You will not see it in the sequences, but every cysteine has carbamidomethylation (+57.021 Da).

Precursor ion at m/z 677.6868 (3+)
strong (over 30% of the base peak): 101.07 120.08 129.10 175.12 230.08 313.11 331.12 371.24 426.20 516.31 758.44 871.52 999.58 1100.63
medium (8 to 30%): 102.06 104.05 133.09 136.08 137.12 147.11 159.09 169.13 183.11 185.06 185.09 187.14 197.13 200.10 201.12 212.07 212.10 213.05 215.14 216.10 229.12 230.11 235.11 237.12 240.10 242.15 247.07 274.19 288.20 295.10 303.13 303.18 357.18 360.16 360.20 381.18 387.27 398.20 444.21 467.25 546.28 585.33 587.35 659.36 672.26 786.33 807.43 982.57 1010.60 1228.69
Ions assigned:
175.12: y1 +R
288.20: y2 +L
387.27: y3 +V
516.31: y4 +E
758.44: y5 +K[+114.0317]
871.52: y6 +L
999.58: y7 +Q
1100.63: y8 +T
1228.69: y9 +Q
230.08: b2 +DN
331.12: b3 +T
444.21: b4 +I
212.07: b2-H2O
213.05: b2-NH3
313.11: b3-H2O
426.20: b4-H2O
672.26: b6-H2O
786.33: b7-NH3
303.13: a3
187.14: internal-TI-CO
197.13: internal-TI-H2O
201.12: internal-DL-CO
212.10: internal-QT-H2O
215.14: internal-TI
216.10: internal-NT
229.12: internal-DL
230.11: internal-QT
242.15: internal-LQ
247.07: internal-MD
357.18: internal-DLQ
360.16: internal-IMD
101.07: Imm-Q
102.06: Imm-E
104.05: Imm-M
ID: DNTIMDLQTQLK[+114.0317]EVLR (confidence 90%)
PTMs: glutarylation on K12; Elemental formula: C86H147N23O31S; Calculated mass: 2030.0354 Da; Error: +1.6 ppm; Bonds covered: 12 of 15; From protein: ELKS/Rab6-interacting/CAST family member 1 (Erc1, Q99MI1); Residues: 148-163; Protein's organism: Mus musculus; Measured neutral mass: 2030.039 Da

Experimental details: Organism: Mus musculus. Experimental condition: strain: Fh1-/- clone 1 cell line; material: cells; genotype: Fh1 knockout; time: 48 hours culture; extract: RIME immunoprecipitation, on-bead tryptic digest. Cleaved with trypsin. The spectra come from Q Exactive HF, and fragmentation was by HCD.